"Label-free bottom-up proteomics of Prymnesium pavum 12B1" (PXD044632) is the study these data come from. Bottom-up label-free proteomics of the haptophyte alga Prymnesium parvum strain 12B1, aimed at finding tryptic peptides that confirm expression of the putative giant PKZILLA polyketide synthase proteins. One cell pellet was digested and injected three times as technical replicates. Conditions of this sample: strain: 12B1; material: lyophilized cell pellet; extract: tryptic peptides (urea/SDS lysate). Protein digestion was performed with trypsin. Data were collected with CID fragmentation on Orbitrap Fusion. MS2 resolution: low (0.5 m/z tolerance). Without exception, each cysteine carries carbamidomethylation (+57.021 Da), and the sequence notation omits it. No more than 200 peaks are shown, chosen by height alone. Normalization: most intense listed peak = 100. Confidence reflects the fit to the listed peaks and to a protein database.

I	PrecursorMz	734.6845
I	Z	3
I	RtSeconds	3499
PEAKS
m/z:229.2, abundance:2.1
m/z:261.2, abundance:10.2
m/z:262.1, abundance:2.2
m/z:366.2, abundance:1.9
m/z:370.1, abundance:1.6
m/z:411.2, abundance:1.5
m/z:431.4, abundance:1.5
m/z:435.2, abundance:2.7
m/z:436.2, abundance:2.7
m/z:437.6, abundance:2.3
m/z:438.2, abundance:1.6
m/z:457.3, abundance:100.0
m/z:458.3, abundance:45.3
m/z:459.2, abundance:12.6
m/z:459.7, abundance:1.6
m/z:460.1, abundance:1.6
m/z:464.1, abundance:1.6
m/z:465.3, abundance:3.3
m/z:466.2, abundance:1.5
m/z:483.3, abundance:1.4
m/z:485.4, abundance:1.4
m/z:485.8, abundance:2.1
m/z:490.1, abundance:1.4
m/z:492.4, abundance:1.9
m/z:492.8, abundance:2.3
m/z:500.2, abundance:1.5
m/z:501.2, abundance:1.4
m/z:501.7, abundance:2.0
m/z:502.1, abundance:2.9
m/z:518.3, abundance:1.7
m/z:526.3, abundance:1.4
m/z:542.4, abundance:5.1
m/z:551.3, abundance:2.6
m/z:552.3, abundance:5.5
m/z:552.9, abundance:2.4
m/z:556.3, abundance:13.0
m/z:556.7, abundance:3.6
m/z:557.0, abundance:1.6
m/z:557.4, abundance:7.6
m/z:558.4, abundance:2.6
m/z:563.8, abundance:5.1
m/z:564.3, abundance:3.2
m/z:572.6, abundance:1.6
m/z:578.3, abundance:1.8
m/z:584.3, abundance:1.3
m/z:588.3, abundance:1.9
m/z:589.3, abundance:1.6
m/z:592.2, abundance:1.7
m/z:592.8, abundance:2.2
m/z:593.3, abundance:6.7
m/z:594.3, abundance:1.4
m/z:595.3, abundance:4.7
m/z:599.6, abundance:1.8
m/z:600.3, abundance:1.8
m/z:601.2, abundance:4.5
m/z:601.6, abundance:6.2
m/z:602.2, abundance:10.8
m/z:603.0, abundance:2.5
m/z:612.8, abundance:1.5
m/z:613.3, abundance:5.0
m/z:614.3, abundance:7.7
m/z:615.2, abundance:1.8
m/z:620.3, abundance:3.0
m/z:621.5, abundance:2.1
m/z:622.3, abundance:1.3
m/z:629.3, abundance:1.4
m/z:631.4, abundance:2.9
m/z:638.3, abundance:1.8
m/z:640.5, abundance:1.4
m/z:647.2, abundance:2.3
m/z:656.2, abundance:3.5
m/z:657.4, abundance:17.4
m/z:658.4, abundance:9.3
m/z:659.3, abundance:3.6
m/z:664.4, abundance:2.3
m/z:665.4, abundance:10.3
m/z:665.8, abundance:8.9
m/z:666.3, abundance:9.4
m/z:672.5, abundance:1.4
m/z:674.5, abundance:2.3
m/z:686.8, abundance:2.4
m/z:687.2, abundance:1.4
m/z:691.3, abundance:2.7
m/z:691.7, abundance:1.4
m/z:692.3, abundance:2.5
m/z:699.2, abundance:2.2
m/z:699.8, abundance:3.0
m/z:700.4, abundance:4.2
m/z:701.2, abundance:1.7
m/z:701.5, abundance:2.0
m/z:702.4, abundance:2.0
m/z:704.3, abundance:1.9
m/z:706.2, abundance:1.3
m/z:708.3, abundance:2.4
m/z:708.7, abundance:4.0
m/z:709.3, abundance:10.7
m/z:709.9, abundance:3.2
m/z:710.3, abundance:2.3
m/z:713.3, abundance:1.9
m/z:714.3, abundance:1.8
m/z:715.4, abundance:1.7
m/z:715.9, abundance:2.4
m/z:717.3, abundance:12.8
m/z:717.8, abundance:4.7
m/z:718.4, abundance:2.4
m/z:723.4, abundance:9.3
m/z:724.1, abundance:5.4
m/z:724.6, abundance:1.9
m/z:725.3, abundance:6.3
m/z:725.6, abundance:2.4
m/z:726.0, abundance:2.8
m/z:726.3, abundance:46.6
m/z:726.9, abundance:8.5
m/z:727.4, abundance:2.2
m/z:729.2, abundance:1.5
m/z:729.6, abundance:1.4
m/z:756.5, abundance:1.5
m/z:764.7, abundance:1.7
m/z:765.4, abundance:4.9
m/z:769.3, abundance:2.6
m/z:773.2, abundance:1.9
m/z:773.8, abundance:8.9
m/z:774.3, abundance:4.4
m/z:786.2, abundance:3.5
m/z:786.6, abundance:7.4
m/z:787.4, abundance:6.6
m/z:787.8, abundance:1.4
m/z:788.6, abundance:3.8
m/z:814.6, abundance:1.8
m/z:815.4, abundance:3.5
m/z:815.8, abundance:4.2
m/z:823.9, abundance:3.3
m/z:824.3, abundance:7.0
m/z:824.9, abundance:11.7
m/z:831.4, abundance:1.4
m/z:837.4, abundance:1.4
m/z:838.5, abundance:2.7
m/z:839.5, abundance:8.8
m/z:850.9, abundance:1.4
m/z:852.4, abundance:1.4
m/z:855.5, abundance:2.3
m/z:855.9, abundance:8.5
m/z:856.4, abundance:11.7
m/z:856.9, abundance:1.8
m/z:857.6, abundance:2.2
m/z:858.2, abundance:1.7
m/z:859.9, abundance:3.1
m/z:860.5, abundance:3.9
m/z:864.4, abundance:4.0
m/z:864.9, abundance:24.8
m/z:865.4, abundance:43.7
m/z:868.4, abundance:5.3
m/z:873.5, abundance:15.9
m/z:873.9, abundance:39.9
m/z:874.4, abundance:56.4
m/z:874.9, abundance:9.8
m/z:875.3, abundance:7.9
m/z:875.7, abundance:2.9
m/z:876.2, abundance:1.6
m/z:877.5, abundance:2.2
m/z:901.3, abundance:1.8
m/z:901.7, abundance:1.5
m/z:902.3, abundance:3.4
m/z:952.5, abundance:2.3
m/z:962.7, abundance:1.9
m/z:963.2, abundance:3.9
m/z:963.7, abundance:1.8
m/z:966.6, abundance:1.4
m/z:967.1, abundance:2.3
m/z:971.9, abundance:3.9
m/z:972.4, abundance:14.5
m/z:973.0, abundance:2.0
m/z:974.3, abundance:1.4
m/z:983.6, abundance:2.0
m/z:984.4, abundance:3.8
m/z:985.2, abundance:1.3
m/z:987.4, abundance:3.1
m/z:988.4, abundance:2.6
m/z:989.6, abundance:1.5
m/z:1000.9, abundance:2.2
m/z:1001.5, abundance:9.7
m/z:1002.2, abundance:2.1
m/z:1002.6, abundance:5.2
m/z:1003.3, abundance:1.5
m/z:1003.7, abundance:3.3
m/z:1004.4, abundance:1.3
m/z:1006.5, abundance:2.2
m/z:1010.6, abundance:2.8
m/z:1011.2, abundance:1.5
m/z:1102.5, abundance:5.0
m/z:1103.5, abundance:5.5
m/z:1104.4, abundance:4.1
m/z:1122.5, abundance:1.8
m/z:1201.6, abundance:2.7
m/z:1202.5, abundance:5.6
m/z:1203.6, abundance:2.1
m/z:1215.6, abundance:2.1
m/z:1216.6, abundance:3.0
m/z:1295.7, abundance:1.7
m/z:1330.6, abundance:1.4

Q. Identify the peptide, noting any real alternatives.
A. RSPSEDDSIDVQSETVPVGGK
Confidence: very high, 99%
Also possible: -

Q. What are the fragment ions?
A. y3 (261.2); y5 (457.3); y6 (556.3); y7 (657.4); y7 iso1 (658.4); b13^2 (709.3); b14^2 (773.8); b7 (787.4); b8-H2O or y9-NH3 (856.4); b16-NH3^2 or b16-H2O^2 (864.9); y9 or b16^2 (873.5); b8 (874.4); b9 (987.4); y10 (1001.5); b10 (1102.5); b11 (1201.6); y12 (1215.6)

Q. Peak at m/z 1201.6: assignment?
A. At m/z 1201.6: b11, corresponding to the first 11 residues (RSPSEDDSIDV), charge 1+.

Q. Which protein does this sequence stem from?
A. Uncharacterized protein (AB1Y20_006771, A0AB34J1B5), residues 537 to 557.

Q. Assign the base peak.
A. m/z 457.3 is assigned as y5, that is, the last 5 residues (PVGGK), charge 1+.

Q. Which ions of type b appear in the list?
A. b7, b8, b9, b10, b11, b13 and b14.